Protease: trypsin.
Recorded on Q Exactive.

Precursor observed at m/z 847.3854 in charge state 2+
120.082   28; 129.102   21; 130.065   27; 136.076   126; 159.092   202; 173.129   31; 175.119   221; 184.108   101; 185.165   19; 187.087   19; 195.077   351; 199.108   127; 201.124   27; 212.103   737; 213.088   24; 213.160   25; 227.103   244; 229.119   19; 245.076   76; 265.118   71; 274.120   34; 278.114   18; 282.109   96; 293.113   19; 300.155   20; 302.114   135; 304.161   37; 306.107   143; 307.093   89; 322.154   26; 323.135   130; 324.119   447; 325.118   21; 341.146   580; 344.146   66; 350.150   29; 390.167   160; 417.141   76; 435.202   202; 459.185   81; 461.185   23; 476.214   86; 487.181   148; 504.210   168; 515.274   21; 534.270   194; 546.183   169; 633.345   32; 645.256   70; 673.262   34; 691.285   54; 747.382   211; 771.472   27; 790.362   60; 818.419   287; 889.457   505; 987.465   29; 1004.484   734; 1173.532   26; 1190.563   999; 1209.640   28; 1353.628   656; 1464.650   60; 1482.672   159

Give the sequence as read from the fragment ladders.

The precursor sits at m/z 847.3854 with charge 2+, so the neutral mass is 1692.756 Da.

y ions read from the C-terminal end; the starting point is water plus a proton (19.018):
y1 175.119: +156.101 = R
y2 304.161: +129.042 = E
y3 435.202: +131.041 = M
y4 534.270: +99.068 = V
y5 633.345: +99.075 = V
y6 747.382: +114.037 = N
y7 818.419: +71.037 = A
y8 889.457: +71.038 = A
y9 1004.484: +115.027 = D
y10 1190.563: +186.079 = W
y11 1353.628: +163.065 = Y
y12 1482.672: +129.044 = E
What remains between the final y ion and the whole peptide (MH+)? 211.09 = a gap that may be N + P (this step gives no order)

b ladder, starting at 1.007 for a proton, read from the N-terminus:
b2 212.103: +211.096 = a gap that may be N + P (this step gives no order)
b3 341.146: +129.043 = E
b4 504.210: +163.064 = Y

From these steps alone: <gap 211.096>EYWDAANVVMER.

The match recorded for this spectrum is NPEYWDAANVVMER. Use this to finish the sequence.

NP weighs 211.096, for the gap of 211.096.
Its calculated mass is 1692.757 Da, and the precursor gives 1692.756.

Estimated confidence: 99%
Ion assignments:
1190.563 y(10)
212.103 b(2)
1004.484 y(9)
1353.628 y(11)
341.146 b(3)
889.457 y(8)
324.119 b(3)-NH3
195.077 b(2)-NH3
818.419 y(7)
227.103 internal PE
175.119 y(1)
747.382 y(6)
159.092 imm W
435.202 y(3)
534.270 y(4)
504.210 b(4)
390.167 internal PEY
1482.672 y(12)
487.181 b(4)-NH3
302.114 internal WD
323.135 b(3)-H2O
199.108 internal PE-CO
136.076 imm Y
184.108 a(2)
476.214 a(4)
265.118 internal EY-CO
1464.650 y(12)-H2O
790.362 y(13)++
304.161 y(2)
274.120 internal WD-CO
673.262 b(5)-NH3
633.345 y(5)
350.150 internal YW
987.465 y(9)-NH3
322.154 internal YW-CO
1173.532 y(10)-NH3
293.113 internal EY